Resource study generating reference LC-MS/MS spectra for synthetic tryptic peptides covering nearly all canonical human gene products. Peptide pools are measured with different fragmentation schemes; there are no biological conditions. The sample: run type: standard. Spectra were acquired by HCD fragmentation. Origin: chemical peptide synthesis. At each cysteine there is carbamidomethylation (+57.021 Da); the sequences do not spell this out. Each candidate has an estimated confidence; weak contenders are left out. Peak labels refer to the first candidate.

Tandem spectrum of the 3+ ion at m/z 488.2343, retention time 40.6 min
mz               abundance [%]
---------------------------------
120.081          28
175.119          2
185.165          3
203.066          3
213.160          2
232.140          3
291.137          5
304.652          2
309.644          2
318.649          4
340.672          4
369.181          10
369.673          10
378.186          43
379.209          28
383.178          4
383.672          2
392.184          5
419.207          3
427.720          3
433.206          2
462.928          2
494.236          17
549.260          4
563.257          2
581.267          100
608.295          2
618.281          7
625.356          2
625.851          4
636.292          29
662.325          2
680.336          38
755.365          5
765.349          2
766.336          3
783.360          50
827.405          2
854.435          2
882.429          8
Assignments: imm(F) 120.081, y(1) 175.119, int. SD 203.066, y(2) 232.140, y(5)²⁺ 291.137, b(5)-H2O²⁺ 309.644, b(5)²⁺ 318.649, y(6)²⁺ 340.672, y(3) 379.209, b(6)-H2O²⁺ 383.178, b(6)-NH3²⁺ 383.672, b(6)²⁺ 392.184, b(7)-NH3²⁺ 433.206, y(4) 494.236, b(4) 549.260, y(5)-H2O 563.257, y(5) 581.267, a(5) 608.295, b(5)-H2O 618.281, b(5) 636.292, y(6)-H2O 662.325, y(6) 680.336, a(6) 755.365, b(6)-H2O 765.349, b(6)-NH3 766.336, b(6) 783.360, y(7) 827.405, a(7) 854.435, b(7) 882.429
Proposed peptide: FRMNSFVSDFGR
Match confidence: confident
Modifications: none | Precursor mass error: -0.9 ppm | Intensity explained: 81% | Cleavages seen: 8 of 11 | Order not fixed by the main ion series: F1-N4